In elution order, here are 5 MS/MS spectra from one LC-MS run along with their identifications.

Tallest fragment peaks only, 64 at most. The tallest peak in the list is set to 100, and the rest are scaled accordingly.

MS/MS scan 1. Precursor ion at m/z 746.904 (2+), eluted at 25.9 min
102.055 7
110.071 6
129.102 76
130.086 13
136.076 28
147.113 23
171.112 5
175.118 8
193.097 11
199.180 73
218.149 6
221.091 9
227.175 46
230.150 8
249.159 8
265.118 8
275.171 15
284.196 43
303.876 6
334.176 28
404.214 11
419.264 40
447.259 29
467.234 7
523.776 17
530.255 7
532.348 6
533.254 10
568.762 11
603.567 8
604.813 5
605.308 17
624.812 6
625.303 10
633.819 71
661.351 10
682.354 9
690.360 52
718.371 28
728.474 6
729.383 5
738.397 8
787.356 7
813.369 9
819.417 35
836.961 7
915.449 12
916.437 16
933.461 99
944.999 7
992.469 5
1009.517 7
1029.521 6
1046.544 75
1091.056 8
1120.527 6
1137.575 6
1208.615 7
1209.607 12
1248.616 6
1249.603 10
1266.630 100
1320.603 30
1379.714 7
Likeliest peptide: ILGYINTGKQ(deam)EGAK [very strong]
Fragment annotation:
102.055 7 Imm-E
110.071 6 n/a
129.102 76 y_1-H2O
130.086 13 y_1-NH3
136.076 28 Imm-Y
147.113 23 y_1
171.112 5 int LG
175.118 8 n/a
193.097 11 int GY-CO
199.180 73 a_2
218.149 6 y_2
221.091 9 int GY
227.175 46 b_2
230.150 8 n/a
249.159 8 n/a
265.118 8 n/a
275.171 15 y_3
284.196 43 b_3
303.876 6 n/a
334.176 28 int LGY
404.214 11 y_4
419.264 40 a_4
447.259 29 b_4
467.234 7 y_9^2+
523.776 17 y_10^2+
530.255 7 n/a
532.348 6 n/a
533.254 10 y_5
568.762 11 n/a
603.567 8 n/a
604.813 5 n/a
605.308 17 y_11^2+
624.812 6 y_12-H2O^2+
625.303 10 y_12-NH3^2+
633.819 71 y_12^2+
661.351 10 y_6
682.354 9 n/a
690.360 52 y_13^2+
718.371 28 y_7
728.474 6 n/a
729.383 5 n/a
738.397 8 n/a
787.356 7 n/a
813.369 9 n/a
819.417 35 y_8
836.961 7 n/a
915.449 12 y_9-H2O
916.437 16 y_9-NH3
933.461 99 y_9
944.999 7 n/a
992.469 5 n/a
1009.517 7 n/a
1029.521 6 y_10-NH3
1046.544 75 y_10
1091.056 8 n/a
1120.527 6 n/a
1137.575 6 n/a
1208.615 7 n/a
1209.607 12 y_11
1248.616 6 y_12-H2O
1249.603 10 y_12-NH3
1266.630 100 y_12
1320.603 30 n/a
1379.714 7 y_13

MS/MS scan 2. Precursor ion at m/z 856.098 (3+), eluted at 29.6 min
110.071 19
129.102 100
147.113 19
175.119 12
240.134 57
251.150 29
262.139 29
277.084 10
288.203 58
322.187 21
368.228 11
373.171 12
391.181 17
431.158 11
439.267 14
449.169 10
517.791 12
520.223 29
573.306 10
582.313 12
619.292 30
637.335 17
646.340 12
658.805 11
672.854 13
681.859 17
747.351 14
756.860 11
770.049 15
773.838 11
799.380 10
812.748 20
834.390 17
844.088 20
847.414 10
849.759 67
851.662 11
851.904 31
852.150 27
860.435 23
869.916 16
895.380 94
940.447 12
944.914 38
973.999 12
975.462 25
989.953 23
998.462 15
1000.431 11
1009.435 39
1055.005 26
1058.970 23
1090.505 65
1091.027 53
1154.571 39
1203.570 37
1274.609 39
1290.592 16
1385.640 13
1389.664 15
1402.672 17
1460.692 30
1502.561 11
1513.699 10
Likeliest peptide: EKKALQEAHQQALDDLQVEEDK via the M+1 peak [very strong]
Fragment annotation:
110.071 19 Imm-H
129.102 100 y_1-H2O
147.113 19 y_1
175.119 12 n/a
240.134 57 b_2-H2O
251.150 29 n/a
262.139 29 y_2
277.084 10 n/a
288.203 58 n/a
322.187 21 n/a
368.228 11 b_3-H2O
373.171 12 y_3-H2O
391.181 17 y_3
431.158 11 n/a
439.267 14 b_4-H2O
449.169 10 n/a
517.791 12 n/a
520.223 29 y_4
573.306 10 b_10-H2O^2+
582.313 12 b_10^2+
619.292 30 y_5
637.335 17 b_11-H2O^2+
646.340 12 b_11^2+
658.805 11 n/a
672.854 13 b_12-H2O^2+
681.859 17 b_12^2+
747.351 14 y_6
756.860 11 y_13-H2O^2+
770.049 15 y_20^3+
773.838 11 n/a
799.380 10 n/a
812.748 20 y_21^3+
834.390 17 y_14^2+
844.088 20 n/a
847.414 10 n/a
849.759 67 precursor-H2O^3+
851.662 11 n/a
851.904 31 n/a
852.150 27 n/a
860.435 23 y_7
869.916 16 y_15^2+
895.380 94 n/a
940.447 12 n/a
944.914 38 n/a
973.999 12 b_17^2+
975.462 25 y_8
989.953 23 y_17-NH3^2+
998.462 15 y_17^2+
1000.431 11 n/a
1009.435 39 n/a
1055.005 26 y_18^2+
1058.970 23 n/a
1090.505 65 n/a
1091.027 53 n/a
1154.571 39 y_20^2+
1203.570 37 y_10
1274.609 39 y_11
1290.592 16 n/a
1385.640 13 y_12-NH3
1389.664 15 n/a
1402.672 17 y_12
1460.692 30 n/a
1502.561 11 n/a
1513.699 10 y_13-NH3

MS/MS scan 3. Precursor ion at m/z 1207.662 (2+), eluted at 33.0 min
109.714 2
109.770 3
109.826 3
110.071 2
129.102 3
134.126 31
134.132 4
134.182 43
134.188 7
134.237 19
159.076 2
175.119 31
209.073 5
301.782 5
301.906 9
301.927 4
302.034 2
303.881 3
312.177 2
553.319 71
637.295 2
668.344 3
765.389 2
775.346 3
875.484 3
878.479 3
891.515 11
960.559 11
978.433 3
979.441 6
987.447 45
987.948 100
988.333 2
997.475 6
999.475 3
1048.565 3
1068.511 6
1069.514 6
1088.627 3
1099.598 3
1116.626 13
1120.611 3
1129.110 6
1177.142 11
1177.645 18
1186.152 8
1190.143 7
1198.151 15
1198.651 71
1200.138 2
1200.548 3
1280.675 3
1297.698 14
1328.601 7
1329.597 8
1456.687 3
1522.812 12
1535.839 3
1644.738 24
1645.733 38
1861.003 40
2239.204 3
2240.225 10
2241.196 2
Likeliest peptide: NLVLHSARPGAPPPQPLDLQHR via the M+1 peak [strong]
Fragment annotation:
109.714 2 n/a
109.770 3 n/a
109.826 3 n/a
110.071 2 Imm-H
129.102 3 n/a
134.126 31 n/a
134.132 4 n/a
134.182 43 n/a
134.188 7 n/a
134.237 19 n/a
159.076 2 n/a
175.119 31 y_1
209.073 5 n/a
301.782 5 n/a
301.906 9 n/a
301.927 4 n/a
302.034 2 n/a
303.881 3 n/a
312.177 2 y_2
553.319 71 y_4
637.295 2 n/a
668.344 3 y_5
765.389 2 n/a
775.346 3 n/a
875.484 3 y_16^2+
878.479 3 y_7
891.515 11 b_8
960.559 11 n/a
978.433 3 n/a
979.441 6 n/a
987.447 45 n/a
987.948 100 n/a
988.333 2 n/a
997.475 6 n/a
999.475 3 n/a
1048.565 3 n/a
1068.511 6 n/a
1069.514 6 n/a
1088.627 3 a_11
1099.598 3 b_11-NH3
1116.626 13 b_11
1120.611 3 n/a
1129.110 6 n/a
1177.142 11 n/a
1177.645 18 n/a
1186.152 8 n/a
1190.143 7 n/a
1198.151 15 precursor-H2O^2+
1198.651 71 precursor-NH3^2+
1200.138 2 n/a
1200.548 3 n/a
1280.675 3 y_11-NH3
1297.698 14 y_11
1328.601 7 n/a
1329.597 8 n/a
1456.687 3 n/a
1522.812 12 y_14
1535.839 3 b_15
1644.738 24 n/a
1645.733 38 n/a
1861.003 40 b_18
2239.204 3 b_21
2240.225 10 b_21 iso1
2241.196 2 n/a

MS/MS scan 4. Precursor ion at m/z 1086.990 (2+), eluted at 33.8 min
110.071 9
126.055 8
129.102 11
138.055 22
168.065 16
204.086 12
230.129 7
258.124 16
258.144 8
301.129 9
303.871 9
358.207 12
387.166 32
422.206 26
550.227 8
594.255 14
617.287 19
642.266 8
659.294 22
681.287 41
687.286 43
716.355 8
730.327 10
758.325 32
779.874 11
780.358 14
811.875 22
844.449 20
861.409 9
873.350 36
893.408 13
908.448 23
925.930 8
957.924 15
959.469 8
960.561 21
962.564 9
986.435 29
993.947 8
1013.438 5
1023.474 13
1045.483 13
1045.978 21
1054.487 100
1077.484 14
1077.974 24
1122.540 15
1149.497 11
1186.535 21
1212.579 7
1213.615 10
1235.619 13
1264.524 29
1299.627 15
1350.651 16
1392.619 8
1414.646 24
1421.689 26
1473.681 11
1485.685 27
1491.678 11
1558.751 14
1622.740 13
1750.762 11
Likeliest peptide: WAEYHADIYDKVSGDM(ox)QK via the M+1 peak [strong]
Fragment annotation:
110.071 9 Imm-H
126.055 8 n/a
129.102 11 y_1-H2O
138.055 22 n/a
168.065 16 n/a
204.086 12 n/a
230.129 7 a_2
258.124 16 b_2
258.144 8 y_2-NH3
301.129 9 int YH
303.871 9 n/a
358.207 12 y_3-CH4SO
387.166 32 b_3
422.206 26 y_3
550.227 8 b_4
594.255 14 y_5
617.287 19 y_6-CH4SO
642.266 8 n/a
659.294 22 a_5
681.287 41 y_6
687.286 43 b_5
716.355 8 y_7-CH4SO
730.327 10 a_6
758.325 32 b_6
779.874 11 y_14-CH4SO^2+
780.358 14 y_7
811.875 22 y_14^2+
844.449 20 y_8-CH4SO
861.409 9 y_15-CH4SO^2+
873.350 36 b_7
893.408 13 y_15^2+
908.448 23 y_8
925.930 8 y_16-CH4SO^2+
957.924 15 y_16^2+
959.469 8 n/a
960.561 21 n/a
962.564 9 n/a
986.435 29 b_8
993.947 8 n/a
1013.438 5 b_17^2+
1023.474 13 y_9
1045.483 13 n/a
1045.978 21 n/a
1054.487 100 precursor-CH4SO^2+
1077.484 14 precursor-H2O^2+
1077.974 24 precursor-NH3^2+
1122.540 15 y_10-CH4SO
1149.497 11 b_9
1186.535 21 y_10
1212.579 7 n/a
1213.615 10 n/a
1235.619 13 y_11-CH4SO
1264.524 29 b_10
1299.627 15 y_11
1350.651 16 y_12-CH4SO
1392.619 8 b_11
1414.646 24 y_12
1421.689 26 y_13-CH4SO
1473.681 11 b_12-H2O
1485.685 27 y_13
1491.678 11 b_12
1558.751 14 y_14-CH4SO
1622.740 13 y_14
1750.762 11 b_15

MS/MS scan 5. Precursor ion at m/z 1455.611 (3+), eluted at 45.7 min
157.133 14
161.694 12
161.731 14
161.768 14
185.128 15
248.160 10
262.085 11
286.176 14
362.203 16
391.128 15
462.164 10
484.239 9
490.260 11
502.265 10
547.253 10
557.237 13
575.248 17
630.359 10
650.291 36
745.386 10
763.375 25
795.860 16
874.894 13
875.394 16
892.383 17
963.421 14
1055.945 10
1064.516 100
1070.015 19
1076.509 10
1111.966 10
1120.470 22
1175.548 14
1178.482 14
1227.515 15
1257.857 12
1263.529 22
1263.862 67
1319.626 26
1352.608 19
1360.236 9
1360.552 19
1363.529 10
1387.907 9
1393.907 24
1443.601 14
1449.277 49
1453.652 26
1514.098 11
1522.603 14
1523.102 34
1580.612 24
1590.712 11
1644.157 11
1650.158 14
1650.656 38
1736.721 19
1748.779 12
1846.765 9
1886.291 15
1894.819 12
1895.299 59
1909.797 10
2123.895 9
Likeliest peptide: ALTC(cam)EPGYALKDGEC(cam)EDVDEC(cam)AMGTHTC(cam)QPGFLC(cam)QNTK via the M+2 peak [very strong]
Fragment annotation:
157.133 14 a_2
161.694 12 n/a
161.731 14 n/a
161.768 14 n/a
185.128 15 b_2
248.160 10 y_2
262.085 11 int TC(cam)
286.176 14 b_3
362.203 16 y_3
391.128 15 int TC(cam)E
462.164 10 n/a
484.239 9 y_8^2+
490.260 11 y_4
502.265 10 int PGYAL
547.253 10 a_5
557.237 13 b_5-H2O
575.248 17 b_5
630.359 10 int PGYALK
650.291 36 y_5
745.386 10 n/a
763.375 25 y_6
795.860 16 y_13^2+
874.894 13 y_15^2+
875.394 16 y_15^2+ iso1
892.383 17 b_8
963.421 14 b_9
1055.945 10 y_18^2+
1064.516 100 y_9
1070.015 19 n/a
1076.509 10 b_10
1111.966 10 y_19-NH3^2+
1120.470 22 y_19^2+
1175.548 14 y_10-NH3
1178.482 14 n/a
1227.515 15 y_21^2+
1257.857 12 n/a
1263.529 22 n/a
1263.862 67 n/a
1319.626 26 b_12
1352.608 19 y_11
1360.236 9 n/a
1360.552 19 n/a
1363.529 10 n/a
1387.907 9 n/a
1393.907 24 n/a
1443.601 14 n/a
1449.277 49 precursor-NH3^3+
1453.652 26 y_12
1514.098 11 y_26-NH3^2+
1522.603 14 y_26^2+
1523.102 34 y_26^2+ iso1
1580.612 24 n/a
1590.712 11 y_13
1644.157 11 y_28^2+
1650.158 14 b_29^2+
1650.656 38 b_29^2+ iso1
1736.721 19 n/a
1748.779 12 y_15
1846.765 9 n/a
1886.291 15 n/a
1894.819 12 n/a
1895.299 59 n/a
1909.797 10 b_17
2123.895 9 b_19

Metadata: Biological source: Homo sapiens. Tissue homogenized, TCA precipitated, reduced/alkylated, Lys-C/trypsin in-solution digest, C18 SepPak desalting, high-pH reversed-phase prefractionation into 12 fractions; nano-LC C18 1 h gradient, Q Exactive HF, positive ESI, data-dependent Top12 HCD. The proteins underwent trypsin digestion. Fragmentation was carried out by HCD.